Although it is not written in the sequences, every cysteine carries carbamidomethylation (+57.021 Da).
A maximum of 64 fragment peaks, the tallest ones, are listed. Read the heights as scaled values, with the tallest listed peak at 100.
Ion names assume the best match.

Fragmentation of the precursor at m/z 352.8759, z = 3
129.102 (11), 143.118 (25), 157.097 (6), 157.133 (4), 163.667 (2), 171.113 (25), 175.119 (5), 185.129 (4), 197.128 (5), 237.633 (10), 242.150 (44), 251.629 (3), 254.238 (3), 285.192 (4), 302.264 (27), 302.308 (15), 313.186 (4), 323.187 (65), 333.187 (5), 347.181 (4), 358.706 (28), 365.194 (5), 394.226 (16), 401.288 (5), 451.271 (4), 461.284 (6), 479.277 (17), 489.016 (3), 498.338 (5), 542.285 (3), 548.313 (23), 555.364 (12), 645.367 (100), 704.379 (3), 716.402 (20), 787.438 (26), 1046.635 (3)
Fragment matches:
a2 129.102
internal-GL-28 143.118
b2 157.097
internal-LA-28 157.133
internal-GL 171.113
y1 175.119
internal-LA 185.129
internal-GLA 242.150
internal-PSK 313.186
y6^2 323.187
y3 333.187
y7^2 358.706
y8^2 394.226
y4 461.284
y10^2 479.277
y5 548.313
y6 645.367
y7 716.402
y8 787.438
Peptide call: VGLAAPSKASR
Est. probability: 99%
Theoretical neutral mass: 1055.6087 Da
Precursor error: -2.7 ppm
Explained intensity: 79%
Source protein: Periaxin (PRX, Q9BXM0)
Residues: 1381-1391
Protein's organism: Homo sapiens
Residues whose order the peaks leave open: A9-S10
Further peaks fit a co-eluting peptide: HQVHGPLLR, charge 3, m/z 352.87; its peaks: b3 365.194, y3 401.288, y4 498.338, y5 555.364

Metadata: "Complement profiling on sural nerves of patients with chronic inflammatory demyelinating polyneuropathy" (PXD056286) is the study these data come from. The sample analysed here came from Homo sapiens. Digestion protease: trypsin. Acquired on Q Exactive HF with HCD.